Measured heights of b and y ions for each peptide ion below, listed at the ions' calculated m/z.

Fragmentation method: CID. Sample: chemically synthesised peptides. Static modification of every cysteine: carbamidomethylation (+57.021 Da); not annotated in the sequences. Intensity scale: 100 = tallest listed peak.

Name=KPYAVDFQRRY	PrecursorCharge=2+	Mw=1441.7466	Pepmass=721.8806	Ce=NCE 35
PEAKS
226.155 5 <b2>
338.182 7 <y2>
385.209 12 <y5++>
389.218 3 <b3>
442.722 2 <y6++>
460.255 5 <b4>
527.775 24 <y8++>
553.293 3 <b9++>
559.324 15 <b5>
609.307 59 <y9++>
622.342 32 <y4>
631.344 92 <b10++>
657.833 34 <y10++>
674.351 98 <b6>
769.410 100 <y5>
821.419 2 <b7>
884.437 5 <y6>
949.478 3 <b8>
983.506 3 <y7>
1054.543 3 <y8>
1105.579 7 <b9>
1217.606 2 <y9>
1314.659 3 <y10>
END

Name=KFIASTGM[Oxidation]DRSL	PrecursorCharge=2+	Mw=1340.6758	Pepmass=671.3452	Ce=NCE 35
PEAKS
276.171 11 <b2>
347.663 4 <y6++>
375.235 26 <y3>
389.255 17 <b3>
460.292 32 <b4>
477.221 2 <y9++>
484.231 1 <b9++>
490.262 7 <y4>
533.763 3 <y10++>
547.324 11 <b5>
562.282 12 <b10++>
605.798 13 <b11++>
607.298 7 <y11++>
637.297 6 <y5>
648.372 14 <b6>
694.319 31 <y6>
705.393 3 <b7>
795.367 36 <y7>
852.428 3 <b8>
882.399 82 <y8>
953.436 100 <y9>
967.455 20 <b9>
1066.520 75 <y10>
1213.588 56 <y11>
END

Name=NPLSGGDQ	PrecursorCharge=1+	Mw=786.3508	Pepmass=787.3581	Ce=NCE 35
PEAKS
262.103 3 <y2>
319.125 2 <y3>
325.187 20 <b3>
376.146 6 <y4>
412.219 26 <b4>
463.178 44 <y5>
469.241 6 <b5>
526.262 14 <b6>
576.262 27 <y6>
641.289 100 <b7>
673.315 70 <y7>
END

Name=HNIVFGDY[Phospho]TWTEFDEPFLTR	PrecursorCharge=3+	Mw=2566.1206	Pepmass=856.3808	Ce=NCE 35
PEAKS
276.167 13 <y2>
317.190 2 <y5++>
365.193 3 <b3>
381.711 2 <y6++>
389.251 6 <y3>
392.193 2 <b7++>
439.224 1 <y7++>
464.262 9 <b4>
512.759 5 <y8++>
513.708 3 <b8++>
536.319 6 <y4>
564.232 4 <b9++>
577.280 4 <y9++>
611.330 15 <b5>
627.804 11 <y10++>
633.372 91 <y5>
657.271 10 <b10++>
668.352 5 <b6>
707.795 31 <b11++>
720.843 12 <y11++>
762.414 33 <y6>
771.367 8 <y12++>
772.316 39 <b12++>
783.378 9 <b7>
845.851 28 <b13++>
877.441 52 <y7>
892.882 3 <y13++>
903.364 24 <b14++>
950.396 6 <y14++>
967.885 100 <b15++>
978.906 8 <y15++>
1016.412 7 <b16++>
1024.510 60 <y8>
1026.408 10 <b8>
1052.440 13 <y16++>
1089.946 12 <b17++>
1101.975 8 <y17++>
1127.456 14 <b9>
1146.488 19 <b18++>
1153.552 15 <y9>
1158.517 1 <y18++>
1197.012 32 <b19++>
1215.538 1 <y19++>
1254.600 12 <y10>
1313.535 21 <b10>
1414.583 6 <b11>
1440.679 1 <y11>
1543.625 10 <b12>
1934.763 1 <b15>
END

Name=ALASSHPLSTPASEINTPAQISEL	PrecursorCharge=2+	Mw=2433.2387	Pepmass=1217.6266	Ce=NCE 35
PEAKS
461.261 3 <y4>
567.289 6 <b6>
589.319 6 <y5>
660.356 2 <y6>
757.409 84 <y7>
777.425 10 <b8>
839.426 6 <b17++>
858.457 24 <y8>
864.457 10 <b9>
923.471 5 <b19++>
965.505 34 <b10>
972.500 19 <y9>
987.500 31 <b20++>
1044.042 87 <b21++>
1046.531 6 <y20++>
1062.558 2 <b11>
1085.584 10 <y10>
1087.558 16 <b22++>
1090.047 12 <y21++>
1125.566 17 <y22++>
1133.595 23 <b12>
1152.079 31 <b23++>
1182.108 3 <y23++>
1301.658 5 <y12>
1349.670 21 <b14>
1462.754 54 <b15>
1469.748 33 <y14>
1570.796 7 <y15>
1576.797 35 <b16>
1657.828 4 <y16>
1677.844 100 <b17>
1845.934 13 <b19>
1867.965 5 <y18>
1973.993 4 <b20>
END

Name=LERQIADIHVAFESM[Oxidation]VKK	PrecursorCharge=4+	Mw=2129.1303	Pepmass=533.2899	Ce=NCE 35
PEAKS
243.134 2 <b2>
261.159 1 <y4++>
264.150 1 <b4++>
275.208 2 <y2>
304.675 15 <y5++>
319.169 1 <y8+++>
320.692 2 <b5++>
356.211 4 <b6++>
374.276 4 <y3>
392.556 4 <b10+++>
397.878 14 <y10+++>
399.235 4 <b3>
413.725 9 <b7++>
416.235 2 <b11+++>
435.573 100 <y11+++>
442.731 4 <y7++>
465.258 2 <b12+++>
470.267 3 <b8++>
473.915 4 <y12+++>
478.250 12 <y8++>
497.594 11 <y13+++>
508.272 14 <b13+++>
521.312 12 <y4>
527.294 5 <b4>
527.784 1 <y9++>
538.796 7 <b9++>
577.975 1 <y15+++>
586.294 2 <b15+++>
588.330 12 <b10++>
596.313 18 <y10++>
608.344 11 <y5>
619.317 4 <b16+++>
623.849 19 <b11++>
630.008 12 <y16+++>
640.378 5 <b5>
652.855 5 <y11++>
662.016 3 <b17+++>
673.023 17 <y17+++>
697.383 14 <b12++>
710.369 26 <y12++>
711.415 13 <b6>
737.386 5 <y6>
745.887 11 <y13++>
761.904 24 <b13++>
802.429 1 <y14++>
805.420 2 <b14++>
826.442 42 <b7>
878.938 4 <b15++>
884.455 4 <y7>
928.472 6 <b16++>
939.526 5 <b8>
955.492 4 <y8>
END

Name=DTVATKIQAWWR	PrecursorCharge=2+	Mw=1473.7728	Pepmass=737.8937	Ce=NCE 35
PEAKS
316.150 7 <b3>
361.198 11 <y2>
387.187 7 <b4>
488.235 11 <b5>
494.280 7 <y7++>
544.804 17 <y8++>
547.278 18 <y3>
580.322 34 <y9++>
616.330 5 <b6>
618.315 29 <y4>
629.856 30 <y10++>
680.380 72 <y11++>
729.414 68 <b7>
746.373 52 <y5>
857.473 7 <b8>
859.457 100 <y6>
928.510 8 <b9>
987.552 40 <y7>
1088.600 45 <y8>
1114.589 6 <b10>
1159.637 21 <y9>
1258.705 2 <y10>
1300.668 4 <b11>
END